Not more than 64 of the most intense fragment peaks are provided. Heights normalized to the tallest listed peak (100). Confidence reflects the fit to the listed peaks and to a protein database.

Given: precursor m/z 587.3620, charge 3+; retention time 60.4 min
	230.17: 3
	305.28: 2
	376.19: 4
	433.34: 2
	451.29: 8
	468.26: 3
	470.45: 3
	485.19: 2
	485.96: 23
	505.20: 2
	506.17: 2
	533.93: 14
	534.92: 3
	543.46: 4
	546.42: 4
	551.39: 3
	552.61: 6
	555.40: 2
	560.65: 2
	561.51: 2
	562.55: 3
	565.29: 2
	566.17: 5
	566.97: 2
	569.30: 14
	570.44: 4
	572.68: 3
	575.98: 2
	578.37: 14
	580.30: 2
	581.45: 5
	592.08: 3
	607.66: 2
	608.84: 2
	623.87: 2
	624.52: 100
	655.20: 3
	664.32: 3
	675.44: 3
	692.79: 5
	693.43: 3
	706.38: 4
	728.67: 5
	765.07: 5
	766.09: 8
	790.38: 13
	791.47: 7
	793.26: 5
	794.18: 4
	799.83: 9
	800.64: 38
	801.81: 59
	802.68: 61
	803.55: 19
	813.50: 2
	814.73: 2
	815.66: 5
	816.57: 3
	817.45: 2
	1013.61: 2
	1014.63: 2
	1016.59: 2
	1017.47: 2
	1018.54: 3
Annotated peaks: y1 = 451.29 | y3++ = 485.96 | y4++ = 543.46 | b1 = 376.19 | b3 = 546.42 | b4 = 675.44 | b5 = 790.38 | b5 isotope = 791.47
ID: (+304.21)-AGIEDSK(+304.21)K(+304.21)
Probability: 90%
Lower-ranked matches: none close
Modified residues: a TMTpro tag on the N-terminus, a TMTpro tag on K7 and a TMTpro tag on K8 | Formula: C59[13C]21H137N13[15N]6O23 | Share of listed intensity explained: 12% | From protein: PCI domain-containing protein 2 (PCID2, Q5JVF3) | Protein's organism: Homo sapiens | Residues whose order the peaks leave open: G2-I3, S6-K7

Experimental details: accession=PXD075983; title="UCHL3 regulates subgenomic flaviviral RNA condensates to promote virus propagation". Sample source (organism): Homo sapiens. The sample: strain: HEK293; material: streptavidin pulldown of cell lysate; extract: biotinylated proteins (BASU proximity labelling, streptavidin enrichment); mixed conditions: ZIKV sfRNA-BoxB or control RNA motif, Zika virus or mock infection. Digestion of the proteins employed trypsin. Fragmentation: CID; instrument: Q Exactive HF. Fragment m/z values are accurate only to about 0.5.